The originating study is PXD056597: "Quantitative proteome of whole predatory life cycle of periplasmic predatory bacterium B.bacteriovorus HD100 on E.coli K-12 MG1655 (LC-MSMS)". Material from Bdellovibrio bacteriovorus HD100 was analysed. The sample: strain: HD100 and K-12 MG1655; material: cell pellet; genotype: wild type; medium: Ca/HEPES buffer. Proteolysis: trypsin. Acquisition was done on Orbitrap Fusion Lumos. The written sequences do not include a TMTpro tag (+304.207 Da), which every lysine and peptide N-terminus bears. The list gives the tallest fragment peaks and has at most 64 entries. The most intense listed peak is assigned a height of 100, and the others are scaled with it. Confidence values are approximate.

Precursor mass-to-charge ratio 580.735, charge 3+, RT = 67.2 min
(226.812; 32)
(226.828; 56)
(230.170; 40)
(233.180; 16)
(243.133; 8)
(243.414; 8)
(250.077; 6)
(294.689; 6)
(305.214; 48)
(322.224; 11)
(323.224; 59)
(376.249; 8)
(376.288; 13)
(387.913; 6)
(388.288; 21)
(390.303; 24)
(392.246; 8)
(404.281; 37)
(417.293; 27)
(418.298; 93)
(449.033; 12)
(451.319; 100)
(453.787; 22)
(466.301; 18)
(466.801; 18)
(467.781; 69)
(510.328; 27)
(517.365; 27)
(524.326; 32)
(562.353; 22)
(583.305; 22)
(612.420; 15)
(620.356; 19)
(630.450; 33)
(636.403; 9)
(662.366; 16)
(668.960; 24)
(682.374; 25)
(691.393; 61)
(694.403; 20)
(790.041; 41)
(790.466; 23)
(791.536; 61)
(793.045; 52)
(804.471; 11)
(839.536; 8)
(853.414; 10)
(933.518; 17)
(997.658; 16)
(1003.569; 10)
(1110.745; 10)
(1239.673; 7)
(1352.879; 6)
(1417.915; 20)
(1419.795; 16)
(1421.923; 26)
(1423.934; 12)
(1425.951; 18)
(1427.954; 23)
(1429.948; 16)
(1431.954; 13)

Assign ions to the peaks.
y1 at 451.32 | y3 at 997.66 | y4 at 1110.75 | y5²⁺ at 612.42 | y6²⁺ at 668.96 | b1 at 404.28 | b2 at 517.37 | b3 at 630.45 | a1 at 376.29 | intact tag at 305.21

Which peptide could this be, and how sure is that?
VLLINKK
Estimated confidence: fairly confident, 90%
Competing matches: none close